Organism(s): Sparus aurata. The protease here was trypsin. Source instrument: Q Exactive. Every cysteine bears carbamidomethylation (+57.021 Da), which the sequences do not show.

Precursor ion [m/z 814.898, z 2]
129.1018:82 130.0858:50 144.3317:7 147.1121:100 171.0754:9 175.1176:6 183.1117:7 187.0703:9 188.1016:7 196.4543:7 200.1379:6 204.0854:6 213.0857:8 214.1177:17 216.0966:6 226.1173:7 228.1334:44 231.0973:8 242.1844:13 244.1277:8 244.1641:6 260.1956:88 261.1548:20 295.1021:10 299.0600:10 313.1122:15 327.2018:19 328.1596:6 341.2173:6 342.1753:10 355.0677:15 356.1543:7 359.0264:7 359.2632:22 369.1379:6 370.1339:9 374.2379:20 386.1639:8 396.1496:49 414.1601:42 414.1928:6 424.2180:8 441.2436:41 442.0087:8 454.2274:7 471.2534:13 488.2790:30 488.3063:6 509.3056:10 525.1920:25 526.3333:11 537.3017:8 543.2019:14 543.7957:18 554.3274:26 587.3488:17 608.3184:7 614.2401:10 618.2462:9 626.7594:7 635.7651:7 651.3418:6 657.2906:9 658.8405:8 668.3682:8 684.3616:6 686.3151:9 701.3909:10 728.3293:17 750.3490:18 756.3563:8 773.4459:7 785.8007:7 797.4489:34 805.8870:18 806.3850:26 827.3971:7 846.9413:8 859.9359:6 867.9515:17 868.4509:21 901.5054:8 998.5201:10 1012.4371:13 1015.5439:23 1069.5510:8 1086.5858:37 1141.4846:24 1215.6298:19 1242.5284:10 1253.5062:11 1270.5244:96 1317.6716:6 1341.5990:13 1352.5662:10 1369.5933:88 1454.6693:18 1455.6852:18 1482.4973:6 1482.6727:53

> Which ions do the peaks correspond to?
* 147.1121 = y1 +K
* 260.1956 = y2 +L
* 359.2632 = y3 +V
* 488.3063 = y4 +E
* 773.4459 = y6 +RE
* 901.5054 = y7 +Q
* 1015.5439 = y8 +N
* 1086.5858 = y9 +A
* 543.7957 = y9 2+
* 1215.6298 = y10 +E
* 608.3184 = y10 2+
* 658.8405 = y11 2+ +T
* 313.1122 = b3 +(pyro)-QSN
* 414.1601 = b4 +T
* 543.2019 = b5 +E
* 614.2401 = b6 +A
* 1012.4371 = b9 +NQR
* 1141.4846 = b10 +E
* 1270.5244 = b11 +E
* 635.7651 = b11 2+
* 1369.5933 = b12 +V
* 1482.6727 = b13 +L
* 129.1018 = y1-H2O
* 130.0858 = y1-NH3
* 242.1844 = y2-H2O
* 998.5201 = y8-NH3
* 1069.5510 = y9-NH3
* 295.1021 = b3-H2O
* 396.1496 = b4-H2O
* 525.1920 = b5-H2O
* 1253.5062 = b11-NH3
* 626.7594 = b11-H2O 2+
* 1352.5662 = b12-NH3
* 171.0754 = a2
* 386.1639 = a4
* 1242.5284 = a11
* 1341.5990 = a12
* 805.8870 = parent-H2O 2+
* 806.3850 = parent-NH3 2+
* 188.1016 = int. NT-CO
* 213.0857 = int. TE-H2O
* 216.0966 = int. NT
* 231.0973 = int. TE

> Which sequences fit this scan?
#1 (pyro)-QSNTEANQREEVLK 99%

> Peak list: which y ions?
y1, y2, y3, y4, y6, y7, y8, y9, y10 and y11.

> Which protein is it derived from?
Programmed cell death 6-interacting protein (pdcd6ip, A0A671U1Q6), residues 640 to 653.